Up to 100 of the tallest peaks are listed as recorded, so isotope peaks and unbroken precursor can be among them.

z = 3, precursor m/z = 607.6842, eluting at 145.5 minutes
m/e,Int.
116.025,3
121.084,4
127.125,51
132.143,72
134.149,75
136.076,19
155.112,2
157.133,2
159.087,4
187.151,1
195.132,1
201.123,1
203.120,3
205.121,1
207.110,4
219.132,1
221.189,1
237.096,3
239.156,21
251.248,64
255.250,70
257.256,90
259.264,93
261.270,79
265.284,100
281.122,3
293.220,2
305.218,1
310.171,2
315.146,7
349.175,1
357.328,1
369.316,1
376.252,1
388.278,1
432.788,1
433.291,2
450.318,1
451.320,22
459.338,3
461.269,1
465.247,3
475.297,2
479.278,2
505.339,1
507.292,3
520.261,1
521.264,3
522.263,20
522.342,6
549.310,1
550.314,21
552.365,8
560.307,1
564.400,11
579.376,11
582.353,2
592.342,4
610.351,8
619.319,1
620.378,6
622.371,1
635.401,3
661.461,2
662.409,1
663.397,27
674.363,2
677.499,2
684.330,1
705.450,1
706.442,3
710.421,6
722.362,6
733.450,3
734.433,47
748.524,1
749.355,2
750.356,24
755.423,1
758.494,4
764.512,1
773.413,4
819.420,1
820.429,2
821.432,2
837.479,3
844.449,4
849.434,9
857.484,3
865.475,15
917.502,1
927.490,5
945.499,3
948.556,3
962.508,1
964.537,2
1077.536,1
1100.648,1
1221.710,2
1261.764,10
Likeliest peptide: (tmtpro)-SSALAMVFMGAK(tmtpro)
Assignment confidence: 0.90
PTMs: a TMTpro tag on the N-terminus and a TMTpro tag on K12 | Formula: C69[13C]14H139N15[15N]4O21S2 | Explained intensity: 32% | Bonds covered: 9 of 11 | Measured neutral mass: 1820.031 Da | Order not fixed by the main ion series: S1-S2, G10-A11
What each peak is: 451.320 -> y1, 579.376 -> y3, 710.421 -> y4, 857.484 -> y5, 479.278 -> b2, 550.314 -> b3, 663.397 -> b4, 734.433 -> b5, 865.475 -> b6, 964.537 -> b7, 461.269 -> b2-H2O, 635.401 -> a4, 706.442 -> a5, 837.479 -> a6, 127.125 -> tag reporter, 132.143 -> tag reporter, 134.149 -> tag reporter

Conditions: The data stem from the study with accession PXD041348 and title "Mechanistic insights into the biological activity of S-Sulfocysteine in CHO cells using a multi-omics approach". The sample was obtained from Cricetulus griseus. Conditions of this sample: run type: fraction series; strain: CHO-K1 GS; material: cells; extract: tryptic peptides, high pH reversed-phase fraction; fraction: fraction 4. Proteolysis: trypsin. Mass spectrometer used: timsTOF Pro.